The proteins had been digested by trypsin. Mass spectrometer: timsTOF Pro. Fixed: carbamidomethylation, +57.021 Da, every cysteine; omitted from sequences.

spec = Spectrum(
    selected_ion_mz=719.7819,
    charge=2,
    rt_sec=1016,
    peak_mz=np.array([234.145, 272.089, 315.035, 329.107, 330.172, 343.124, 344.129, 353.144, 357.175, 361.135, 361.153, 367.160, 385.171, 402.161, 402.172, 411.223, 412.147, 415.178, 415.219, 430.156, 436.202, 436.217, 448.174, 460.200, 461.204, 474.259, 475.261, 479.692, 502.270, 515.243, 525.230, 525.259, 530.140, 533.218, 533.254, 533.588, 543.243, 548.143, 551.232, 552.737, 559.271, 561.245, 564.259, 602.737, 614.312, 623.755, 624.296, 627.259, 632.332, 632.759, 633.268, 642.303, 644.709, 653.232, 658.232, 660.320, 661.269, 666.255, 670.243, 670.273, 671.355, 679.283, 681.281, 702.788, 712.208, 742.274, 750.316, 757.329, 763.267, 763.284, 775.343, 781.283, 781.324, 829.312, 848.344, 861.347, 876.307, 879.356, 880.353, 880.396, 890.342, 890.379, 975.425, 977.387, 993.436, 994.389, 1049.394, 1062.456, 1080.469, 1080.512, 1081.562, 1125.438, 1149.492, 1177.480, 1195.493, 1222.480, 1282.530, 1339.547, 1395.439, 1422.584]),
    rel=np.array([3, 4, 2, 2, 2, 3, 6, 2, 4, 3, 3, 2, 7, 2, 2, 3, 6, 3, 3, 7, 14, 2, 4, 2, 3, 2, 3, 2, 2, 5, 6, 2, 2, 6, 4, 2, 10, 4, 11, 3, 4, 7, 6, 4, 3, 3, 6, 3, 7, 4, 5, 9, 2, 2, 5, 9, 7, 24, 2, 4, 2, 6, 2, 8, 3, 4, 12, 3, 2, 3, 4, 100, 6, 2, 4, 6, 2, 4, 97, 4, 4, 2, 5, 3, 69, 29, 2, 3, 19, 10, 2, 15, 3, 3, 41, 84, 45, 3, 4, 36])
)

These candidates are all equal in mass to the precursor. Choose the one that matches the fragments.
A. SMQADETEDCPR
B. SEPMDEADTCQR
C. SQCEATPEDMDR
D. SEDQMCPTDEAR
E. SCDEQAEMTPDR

Result: B, SEPMDEADTCQR. Matched b and y fragment ions: 1 for A, 7 for B, 0 for C, 2 for D and 0 for E.

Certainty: 99%
Matched peaks:
mz,ion
564.259,y(4)
602.737,y(10)-H2O++
661.269,y(5)-H2O
679.283,y(5)
742.274,b(7)-H2O
750.316,y(6)
861.347,y(7)-H2O
879.356,y(7)
994.389,y(8)
1125.438,y(9)
1222.480,y(10)